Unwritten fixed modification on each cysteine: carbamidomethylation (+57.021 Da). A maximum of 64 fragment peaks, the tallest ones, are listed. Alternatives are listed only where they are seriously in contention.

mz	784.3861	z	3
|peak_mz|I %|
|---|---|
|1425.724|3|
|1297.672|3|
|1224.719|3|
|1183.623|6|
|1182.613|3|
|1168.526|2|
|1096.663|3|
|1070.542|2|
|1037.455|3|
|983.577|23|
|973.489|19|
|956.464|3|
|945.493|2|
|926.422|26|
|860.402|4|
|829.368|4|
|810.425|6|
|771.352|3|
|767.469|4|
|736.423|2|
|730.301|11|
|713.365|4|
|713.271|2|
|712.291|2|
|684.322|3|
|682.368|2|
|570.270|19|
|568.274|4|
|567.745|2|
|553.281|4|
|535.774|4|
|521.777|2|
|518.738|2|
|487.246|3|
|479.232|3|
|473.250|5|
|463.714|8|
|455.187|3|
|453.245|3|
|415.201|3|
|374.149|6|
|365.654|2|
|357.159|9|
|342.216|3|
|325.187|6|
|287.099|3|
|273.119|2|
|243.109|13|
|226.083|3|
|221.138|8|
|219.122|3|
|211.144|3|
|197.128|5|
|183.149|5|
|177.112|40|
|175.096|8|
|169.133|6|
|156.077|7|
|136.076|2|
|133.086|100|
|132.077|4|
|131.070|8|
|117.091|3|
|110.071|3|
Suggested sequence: LGINFHQYPINQPVCPVMSH
Match probability: 99%
Not ruled out: nothing close
Elemental formula: C106H159N29O28S2; Matched intensity: 42%; Species: Phaffia rhodozyma; Observed mass: 2350.136 Da; Order not shown by the fragments: L1-H6, P16-V17
Explained peaks: 110.07 imm. H, 136.08 imm. Y, 156.08 y1, 243.11 y2, 325.19 int PIN, 357.16 int PVC, 365.65 y6 2+, 374.15 y3, 415.20 int PVMS, 453.25 int PINQ, 463.71 y8 2+, 487.25 b8 2+, 518.74 y9-H2O 2+, 535.77 b9 2+, 553.28 int PVCPV, 570.27 y5, 682.37 b6, 684.32 int PVCPVM, 712.29 y6-H2O, 713.37 b12 2+, 730.30 y6, 810.43 b7, 829.37 y7, 926.42 y8, 945.49 a8, 956.46 b8-NH3, 973.49 b8, 1037.46 y9-NH3, 1070.54 b9, 1168.53 y10, 1183.62 b10, 1297.67 b11, 1425.72 b12

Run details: The analysed material came from Phaffia rhodozyma. Proteins were extracted from 12 h cultures in urea buffer, alkylated with iodoacetamide, digested with trypsin and desalted on C18. K-ε-GG peptides were enriched by antibody. Analysis used nanoLC C18 on a Q Exactive HF-X in positive mode, DDA top20 with HCD. Recorded for this sample: strain: CBS 6938; material: cells; time: 12 h culture; extract: K-ε-GG ubiquitin remnant peptide enrichment. Digested with trypsin. Peptides were fragmented with HCD and the spectra were recorded on Q Exactive HF-X.